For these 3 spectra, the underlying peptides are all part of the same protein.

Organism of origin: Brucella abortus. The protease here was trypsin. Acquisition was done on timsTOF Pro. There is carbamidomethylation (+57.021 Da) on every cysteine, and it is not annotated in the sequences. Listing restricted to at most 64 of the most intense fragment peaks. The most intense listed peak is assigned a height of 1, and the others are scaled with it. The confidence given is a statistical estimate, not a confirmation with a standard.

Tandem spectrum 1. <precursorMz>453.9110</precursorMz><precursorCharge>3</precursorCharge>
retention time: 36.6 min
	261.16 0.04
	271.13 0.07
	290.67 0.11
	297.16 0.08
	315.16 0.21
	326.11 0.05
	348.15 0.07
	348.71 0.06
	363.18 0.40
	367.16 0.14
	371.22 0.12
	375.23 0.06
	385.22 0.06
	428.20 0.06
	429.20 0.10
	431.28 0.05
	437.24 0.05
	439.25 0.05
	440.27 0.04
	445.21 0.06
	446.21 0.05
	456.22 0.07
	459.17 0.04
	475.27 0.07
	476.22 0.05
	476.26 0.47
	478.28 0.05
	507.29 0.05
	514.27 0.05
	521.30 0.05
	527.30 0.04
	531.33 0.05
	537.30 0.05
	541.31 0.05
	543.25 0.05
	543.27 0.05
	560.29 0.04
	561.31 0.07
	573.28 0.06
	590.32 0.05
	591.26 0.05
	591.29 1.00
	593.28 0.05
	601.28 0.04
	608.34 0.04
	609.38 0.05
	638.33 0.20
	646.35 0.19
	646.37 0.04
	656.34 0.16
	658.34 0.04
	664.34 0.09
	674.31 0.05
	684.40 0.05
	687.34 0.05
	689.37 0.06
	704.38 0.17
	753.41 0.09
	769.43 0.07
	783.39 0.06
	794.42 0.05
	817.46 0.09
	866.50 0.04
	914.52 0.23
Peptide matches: {"MGKEPLLDLGMR": "99%"}
Fragment ions:
363.18	y(3)
476.26	y(4)
591.29	y(5)
704.38	y(6)
817.46	y(7)
914.52	y(8)
446.21	b(4)
543.25	b(5)
656.34	b(6)
769.43	b(7)
385.22	b(7)^2
573.28	y(5)-H2O
687.34	y(6)-NH3
428.20	b(4)-H2O
638.33	b(6)-H2O

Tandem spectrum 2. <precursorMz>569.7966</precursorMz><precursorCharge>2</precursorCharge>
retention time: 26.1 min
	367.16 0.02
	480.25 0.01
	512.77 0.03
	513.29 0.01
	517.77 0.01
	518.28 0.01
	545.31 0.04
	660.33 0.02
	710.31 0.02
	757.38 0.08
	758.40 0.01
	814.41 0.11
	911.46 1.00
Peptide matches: {"NLPGPDLGAER": "99%"}
Fragment ions:
545.31	y(5)
660.33	y(6)
757.38	y(7)
814.41	y(8)
911.46	y(9)
512.77	y(10)^2

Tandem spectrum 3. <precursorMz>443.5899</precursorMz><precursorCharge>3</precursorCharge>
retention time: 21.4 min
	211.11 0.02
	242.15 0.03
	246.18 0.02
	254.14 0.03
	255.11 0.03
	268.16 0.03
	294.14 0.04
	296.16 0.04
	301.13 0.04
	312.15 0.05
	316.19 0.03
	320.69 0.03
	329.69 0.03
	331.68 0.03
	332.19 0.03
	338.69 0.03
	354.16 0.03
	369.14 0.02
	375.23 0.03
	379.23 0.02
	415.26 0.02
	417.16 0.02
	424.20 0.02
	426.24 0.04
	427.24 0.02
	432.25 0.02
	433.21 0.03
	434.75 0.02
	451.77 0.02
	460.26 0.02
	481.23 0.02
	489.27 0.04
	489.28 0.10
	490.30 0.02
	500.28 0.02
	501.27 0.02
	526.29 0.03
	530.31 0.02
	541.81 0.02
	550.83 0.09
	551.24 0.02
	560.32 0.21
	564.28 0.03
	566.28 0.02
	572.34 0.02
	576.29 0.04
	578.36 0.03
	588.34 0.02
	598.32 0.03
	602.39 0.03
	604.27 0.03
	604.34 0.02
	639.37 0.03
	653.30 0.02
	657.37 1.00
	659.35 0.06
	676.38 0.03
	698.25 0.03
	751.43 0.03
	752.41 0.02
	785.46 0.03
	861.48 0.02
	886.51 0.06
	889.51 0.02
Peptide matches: {"EVTLTKPAGSLGR": "99%"}
Fragment ions:
432.25	y(4)
489.28	y(5)
560.32	y(6)
657.37	y(7)
785.46	y(8)
886.51	y(9)
550.83	y(11)^2
639.37	y(7)-H2O
434.75	y(9)-H2O^2
541.81	y(11)-H2O^2
211.11	b(2)-H2O
312.15	b(3)-H2O
526.29	b(5)-H2O
751.43	b(7)-H2O
752.41	b(7)-NH3
316.19	TLT internal
415.26	VTLT internal

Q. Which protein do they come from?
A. Nicotinate-nucleotide--dimethylbenzimidazole phosphoribosyltransferase (cobT, Q57DN9).

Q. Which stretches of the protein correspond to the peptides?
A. NLPGPDLGAER (17-27), EVTLTKPAGSLGR (33-45), MGKEPLLDLGMR (292-303).

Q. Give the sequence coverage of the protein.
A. 36 of the 339 residues, or 11%.